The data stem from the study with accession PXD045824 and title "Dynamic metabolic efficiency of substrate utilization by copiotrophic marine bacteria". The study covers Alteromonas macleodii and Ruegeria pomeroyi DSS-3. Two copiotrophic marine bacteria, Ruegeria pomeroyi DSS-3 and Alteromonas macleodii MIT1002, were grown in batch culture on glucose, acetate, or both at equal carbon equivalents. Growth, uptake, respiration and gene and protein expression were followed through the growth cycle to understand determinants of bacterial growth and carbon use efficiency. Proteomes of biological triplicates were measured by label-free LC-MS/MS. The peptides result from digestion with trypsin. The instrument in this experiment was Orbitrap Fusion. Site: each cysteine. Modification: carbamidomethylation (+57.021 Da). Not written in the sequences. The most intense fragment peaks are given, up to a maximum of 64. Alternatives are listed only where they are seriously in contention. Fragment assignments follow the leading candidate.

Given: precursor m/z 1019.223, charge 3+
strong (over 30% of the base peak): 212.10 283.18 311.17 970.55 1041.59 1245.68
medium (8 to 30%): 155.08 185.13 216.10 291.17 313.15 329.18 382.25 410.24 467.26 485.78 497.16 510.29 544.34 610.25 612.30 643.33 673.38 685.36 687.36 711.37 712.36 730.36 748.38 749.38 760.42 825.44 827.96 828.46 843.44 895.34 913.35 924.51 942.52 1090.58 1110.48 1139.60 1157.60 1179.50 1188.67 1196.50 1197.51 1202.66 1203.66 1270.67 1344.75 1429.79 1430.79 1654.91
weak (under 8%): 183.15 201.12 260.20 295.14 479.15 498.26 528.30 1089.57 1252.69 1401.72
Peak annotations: {"155.08": "internal PG", "185.13": "b2", "201.12": "internal SI", "212.10": "internal PGG", "216.10": "internal SQ", "260.20": "y2", "311.17": "internal PGGV", "329.18": "internal SQI", "410.24": "internal PGGVV", "467.26": "internal PGGVVG", "485.78": "y9++", "498.26": "internal PLSEA", "510.29": "b5-H2O", "528.30": "b5", "544.34": "y5", "612.30": "internal PLSEAN", "643.33": "b6", "673.38": "y6", "730.36": "b7", "760.42": "y7", "825.44": "b8-H2O", "827.96": "y17++", "828.46": "y17++ iso1", "843.44": "b8", "924.51": "b9-H2O", "942.52": "b9", "970.55": "y9", "1041.59": "y10", "1157.60": "b11", "1188.67": "y11", "1245.68": "y12", "1270.67": "b12", "1344.75": "y13", "1401.72": "b13", "1654.91": "y17"}
Peptide call: LAETLDSIVSQIMPGGVVGFAPLSEANVLK - 0.90
Modified residues: none
Elemental formula: C137H227N33O43S
Theoretical neutral mass: 3054.6311 Da
Matched intensity: 65%
Bonds covered: 18 of 29
Protein: AAA+ ATPase domain-containing protein (SPOA0124, Q5LLA2)
Position in protein: 750-779
Species: Ruegeria pomeroyi
Order taken from the database: L1-A2, E3-L5, S10-Q11, P14-V17, P22-L23, A26-V28, L29-K30